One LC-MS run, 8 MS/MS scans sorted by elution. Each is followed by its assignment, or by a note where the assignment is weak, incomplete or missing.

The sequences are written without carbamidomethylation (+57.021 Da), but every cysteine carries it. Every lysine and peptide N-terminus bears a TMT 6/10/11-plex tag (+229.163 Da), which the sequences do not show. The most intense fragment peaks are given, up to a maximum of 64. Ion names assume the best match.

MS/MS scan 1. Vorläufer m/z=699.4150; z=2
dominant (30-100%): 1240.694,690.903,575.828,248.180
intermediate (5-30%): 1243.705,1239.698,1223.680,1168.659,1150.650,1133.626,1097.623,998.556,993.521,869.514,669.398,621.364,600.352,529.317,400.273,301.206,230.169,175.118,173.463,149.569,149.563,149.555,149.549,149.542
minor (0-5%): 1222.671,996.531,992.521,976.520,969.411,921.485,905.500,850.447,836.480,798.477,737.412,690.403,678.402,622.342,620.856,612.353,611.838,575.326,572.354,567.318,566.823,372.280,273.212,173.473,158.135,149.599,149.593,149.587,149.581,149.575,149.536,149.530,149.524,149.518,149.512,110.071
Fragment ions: -
Sequence: no reliable match

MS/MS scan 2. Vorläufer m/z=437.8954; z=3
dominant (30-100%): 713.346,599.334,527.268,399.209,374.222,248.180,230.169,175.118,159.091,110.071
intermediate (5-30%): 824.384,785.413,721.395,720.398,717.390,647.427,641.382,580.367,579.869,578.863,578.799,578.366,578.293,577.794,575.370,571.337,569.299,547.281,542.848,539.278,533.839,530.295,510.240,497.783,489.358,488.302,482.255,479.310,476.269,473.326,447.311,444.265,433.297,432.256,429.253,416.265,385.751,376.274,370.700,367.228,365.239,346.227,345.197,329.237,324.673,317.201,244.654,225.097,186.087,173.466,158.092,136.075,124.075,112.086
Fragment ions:
374.22,b2
175.12,y1
159.09,immonium W
599.33,b4
230.17,tag ion
110.07,immonium H
527.27,y4
713.35,y5
399.21,y3
571.34,a4
158.09,y1-NH3
510.24,y4-NH3
317.20,b1
824.38,y6-NH3
346.23,a2
112.09,immonium R-NH3
785.41,b5
Sequence: SGPQWQSHR
Certainty: 0.90
Residues the ladder does not order: P3-Q4, S7-H8

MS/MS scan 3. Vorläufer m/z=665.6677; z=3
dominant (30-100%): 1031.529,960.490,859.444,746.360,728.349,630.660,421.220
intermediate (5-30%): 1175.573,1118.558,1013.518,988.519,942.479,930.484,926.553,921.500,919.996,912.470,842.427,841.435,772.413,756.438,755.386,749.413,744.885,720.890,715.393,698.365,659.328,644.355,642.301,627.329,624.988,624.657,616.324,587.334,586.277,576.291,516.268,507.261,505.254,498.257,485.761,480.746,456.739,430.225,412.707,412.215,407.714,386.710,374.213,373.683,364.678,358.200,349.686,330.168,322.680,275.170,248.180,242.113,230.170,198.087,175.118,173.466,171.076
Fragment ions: -
Sequence: no peptide assigned

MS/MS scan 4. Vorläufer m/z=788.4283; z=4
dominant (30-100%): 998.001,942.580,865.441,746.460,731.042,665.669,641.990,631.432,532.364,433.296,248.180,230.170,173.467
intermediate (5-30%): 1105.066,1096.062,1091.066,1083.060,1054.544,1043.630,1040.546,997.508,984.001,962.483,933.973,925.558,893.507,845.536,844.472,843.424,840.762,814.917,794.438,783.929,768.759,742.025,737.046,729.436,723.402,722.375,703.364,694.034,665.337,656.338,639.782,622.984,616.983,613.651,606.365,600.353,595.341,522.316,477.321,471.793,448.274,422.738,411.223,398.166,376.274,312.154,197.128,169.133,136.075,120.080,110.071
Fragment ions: -
Sequence: no peptide assigned

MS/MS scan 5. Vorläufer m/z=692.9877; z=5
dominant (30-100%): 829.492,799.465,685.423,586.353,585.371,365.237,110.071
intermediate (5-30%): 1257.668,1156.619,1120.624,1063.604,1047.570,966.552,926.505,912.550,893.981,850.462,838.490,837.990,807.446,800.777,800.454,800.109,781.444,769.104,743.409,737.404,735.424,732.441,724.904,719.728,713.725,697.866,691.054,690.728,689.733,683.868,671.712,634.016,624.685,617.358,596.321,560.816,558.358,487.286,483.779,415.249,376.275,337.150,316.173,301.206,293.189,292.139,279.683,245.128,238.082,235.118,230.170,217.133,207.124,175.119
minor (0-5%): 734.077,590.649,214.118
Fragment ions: -
Sequence: none found

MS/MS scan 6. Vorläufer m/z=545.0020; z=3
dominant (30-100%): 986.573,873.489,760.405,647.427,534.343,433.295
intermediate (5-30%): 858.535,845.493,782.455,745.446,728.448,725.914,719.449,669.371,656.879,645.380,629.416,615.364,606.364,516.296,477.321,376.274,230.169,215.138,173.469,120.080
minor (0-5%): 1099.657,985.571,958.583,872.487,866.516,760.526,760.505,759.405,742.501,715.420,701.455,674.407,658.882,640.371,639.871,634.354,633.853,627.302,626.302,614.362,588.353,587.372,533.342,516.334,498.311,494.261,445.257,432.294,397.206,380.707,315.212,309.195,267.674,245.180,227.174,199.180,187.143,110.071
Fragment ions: -
Sequence: no peptide assigned

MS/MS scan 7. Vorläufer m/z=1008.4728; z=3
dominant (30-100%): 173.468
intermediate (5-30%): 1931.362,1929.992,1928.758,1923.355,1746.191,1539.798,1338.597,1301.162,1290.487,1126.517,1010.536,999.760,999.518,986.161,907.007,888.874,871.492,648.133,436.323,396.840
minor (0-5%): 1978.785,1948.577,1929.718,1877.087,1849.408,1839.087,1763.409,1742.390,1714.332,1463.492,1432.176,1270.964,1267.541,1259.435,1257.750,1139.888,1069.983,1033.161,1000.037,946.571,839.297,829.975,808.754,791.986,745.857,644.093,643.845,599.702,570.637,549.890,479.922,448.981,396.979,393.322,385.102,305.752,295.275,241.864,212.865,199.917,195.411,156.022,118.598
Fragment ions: -
Sequence: unidentified

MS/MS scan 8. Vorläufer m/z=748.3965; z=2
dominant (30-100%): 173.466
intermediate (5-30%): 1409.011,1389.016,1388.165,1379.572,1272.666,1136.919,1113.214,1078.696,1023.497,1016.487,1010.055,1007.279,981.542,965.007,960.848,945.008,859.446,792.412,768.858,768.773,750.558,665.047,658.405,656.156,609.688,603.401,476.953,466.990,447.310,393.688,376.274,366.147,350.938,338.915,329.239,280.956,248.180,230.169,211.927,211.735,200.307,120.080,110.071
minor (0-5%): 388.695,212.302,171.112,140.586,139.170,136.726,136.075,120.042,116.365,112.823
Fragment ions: -
Sequence: unassigned

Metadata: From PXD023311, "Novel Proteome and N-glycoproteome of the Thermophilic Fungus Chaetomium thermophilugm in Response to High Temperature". The material is from Thermochaetoides thermophila. Sample conditions: strain: CGMCC 3.17990; material: mycelium; medium: CCM medium; time: 3 days growth; temperature: 30, 50 and 55 °C mixed in one TMT set; fraction: 14. The protease used was trypsin. Spectra from Q Exactive Plus, fragmentation method HCD.